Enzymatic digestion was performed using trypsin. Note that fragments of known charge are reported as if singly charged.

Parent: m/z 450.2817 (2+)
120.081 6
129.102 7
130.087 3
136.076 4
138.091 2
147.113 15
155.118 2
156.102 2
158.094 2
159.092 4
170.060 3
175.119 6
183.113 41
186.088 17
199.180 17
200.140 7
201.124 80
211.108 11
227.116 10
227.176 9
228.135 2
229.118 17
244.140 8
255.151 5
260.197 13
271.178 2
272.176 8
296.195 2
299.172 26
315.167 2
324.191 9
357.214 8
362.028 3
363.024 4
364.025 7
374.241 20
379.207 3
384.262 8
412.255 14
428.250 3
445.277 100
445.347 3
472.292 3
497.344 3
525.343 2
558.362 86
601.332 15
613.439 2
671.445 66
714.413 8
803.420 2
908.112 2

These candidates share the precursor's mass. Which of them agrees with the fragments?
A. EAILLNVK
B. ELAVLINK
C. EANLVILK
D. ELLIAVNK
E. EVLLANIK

Answer: E
Count of matched b and y ions: 1 for A, 2 for B, 2 for C, 1 for D and 7 for E.

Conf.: 99%
Peaks accounted for:
* 147.113 = y(1)
* 260.197 = y(2)
* 374.241 = y(3)
* 445.277 = y(4)
* 558.362 = y(5)
* 671.445 = y(6)
* 229.118 = b(2)
* 129.102 = y(1)-H2O
* 130.087 = y(1)-NH3
* 357.214 = y(3)-NH3
* 428.250 = y(4)-NH3
* 211.108 = b(2)-H2O
* 324.191 = b(3)-H2O
* 201.124 = a(2)
* 158.094 = int. AN-CO
* 186.088 = int. AN
* 199.180 = int. LL-CO
* 200.140 = int. NI-CO
* 227.176 = int. LL
* 228.135 = int. NI
* 299.172 = int. LAN
* 412.255 = int. LLAN